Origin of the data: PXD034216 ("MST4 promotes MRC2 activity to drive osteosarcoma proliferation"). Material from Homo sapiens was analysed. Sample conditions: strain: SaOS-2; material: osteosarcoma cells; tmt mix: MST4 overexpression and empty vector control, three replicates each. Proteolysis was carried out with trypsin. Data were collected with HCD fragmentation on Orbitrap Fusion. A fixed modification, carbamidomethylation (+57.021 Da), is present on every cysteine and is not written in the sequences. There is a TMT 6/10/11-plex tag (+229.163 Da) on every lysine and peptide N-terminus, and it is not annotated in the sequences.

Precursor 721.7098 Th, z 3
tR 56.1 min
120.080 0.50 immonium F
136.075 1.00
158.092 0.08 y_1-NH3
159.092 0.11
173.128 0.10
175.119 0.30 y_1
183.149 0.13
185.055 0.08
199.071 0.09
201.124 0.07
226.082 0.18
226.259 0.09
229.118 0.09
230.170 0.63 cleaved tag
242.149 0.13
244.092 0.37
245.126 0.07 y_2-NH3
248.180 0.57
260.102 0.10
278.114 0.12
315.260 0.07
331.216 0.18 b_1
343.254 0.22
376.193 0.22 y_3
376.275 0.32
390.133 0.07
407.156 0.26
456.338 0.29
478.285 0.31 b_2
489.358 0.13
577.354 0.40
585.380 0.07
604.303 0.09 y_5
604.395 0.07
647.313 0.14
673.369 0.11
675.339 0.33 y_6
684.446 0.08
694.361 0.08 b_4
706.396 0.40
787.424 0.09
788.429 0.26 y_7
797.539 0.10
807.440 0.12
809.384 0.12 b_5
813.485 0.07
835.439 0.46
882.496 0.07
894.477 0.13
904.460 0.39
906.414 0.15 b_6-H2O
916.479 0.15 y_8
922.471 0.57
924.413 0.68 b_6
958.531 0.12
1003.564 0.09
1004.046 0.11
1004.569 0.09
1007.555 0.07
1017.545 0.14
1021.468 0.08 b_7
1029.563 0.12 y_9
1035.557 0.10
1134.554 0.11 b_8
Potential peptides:
#1 TFSEDDPILQIAIDNSR, probability 99%
Modified residues: only the fixed ones; Monoisotopic mass: 2162.1058 Da; Mass error: +0.8 ppm; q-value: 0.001; Protein match: Nuclear pore complex protein Nup155 (NUP155, O75694); Residues: 272-288; Organism: Homo sapiens; Precursor neutral mass: 2162.108 Da; Termini: one end was not made by the enzyme; Residues whose order the peaks leave open: S3-E4, I13-D14, N15-S16